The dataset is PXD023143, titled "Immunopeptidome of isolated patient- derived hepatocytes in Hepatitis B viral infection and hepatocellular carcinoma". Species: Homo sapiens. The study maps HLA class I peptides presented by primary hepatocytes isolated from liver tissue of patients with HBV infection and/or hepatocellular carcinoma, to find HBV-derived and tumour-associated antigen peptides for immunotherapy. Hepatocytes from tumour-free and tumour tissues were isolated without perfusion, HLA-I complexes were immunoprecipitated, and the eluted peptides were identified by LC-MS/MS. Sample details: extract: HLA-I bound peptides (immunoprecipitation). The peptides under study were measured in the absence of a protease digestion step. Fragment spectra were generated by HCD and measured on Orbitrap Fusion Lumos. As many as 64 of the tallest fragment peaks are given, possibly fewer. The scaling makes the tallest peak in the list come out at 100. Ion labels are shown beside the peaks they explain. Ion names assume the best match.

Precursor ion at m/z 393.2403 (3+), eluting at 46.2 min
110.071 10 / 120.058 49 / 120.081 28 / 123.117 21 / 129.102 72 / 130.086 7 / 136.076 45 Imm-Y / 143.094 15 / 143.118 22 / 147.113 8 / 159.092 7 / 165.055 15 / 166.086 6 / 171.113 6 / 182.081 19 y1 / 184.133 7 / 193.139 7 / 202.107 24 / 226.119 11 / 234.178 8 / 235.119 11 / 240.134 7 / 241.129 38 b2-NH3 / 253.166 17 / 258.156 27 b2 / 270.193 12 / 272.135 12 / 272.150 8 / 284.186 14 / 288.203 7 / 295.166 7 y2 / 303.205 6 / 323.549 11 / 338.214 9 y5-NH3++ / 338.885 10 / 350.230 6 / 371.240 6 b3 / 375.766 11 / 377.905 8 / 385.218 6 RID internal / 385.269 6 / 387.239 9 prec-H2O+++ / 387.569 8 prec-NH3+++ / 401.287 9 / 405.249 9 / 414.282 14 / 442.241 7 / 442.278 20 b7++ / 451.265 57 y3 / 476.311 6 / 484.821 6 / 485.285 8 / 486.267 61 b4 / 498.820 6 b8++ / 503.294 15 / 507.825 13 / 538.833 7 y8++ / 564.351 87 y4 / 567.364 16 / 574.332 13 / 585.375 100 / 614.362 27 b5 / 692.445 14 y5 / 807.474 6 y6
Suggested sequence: TRIDKIRLY
Probability: 0.99
PTMs: none
Theoretical neutral mass: 1176.6979 Da
Precursor mass error: +1.0 ppm
Intensity explained: 40%
Protein: DENN domain-containing protein 5B (DENND5B, Q6ZUT9)
Residues: 591-599
Protein's organism: Homo sapiens
Observed mass: 1176.699 Da
Order taken from the database: none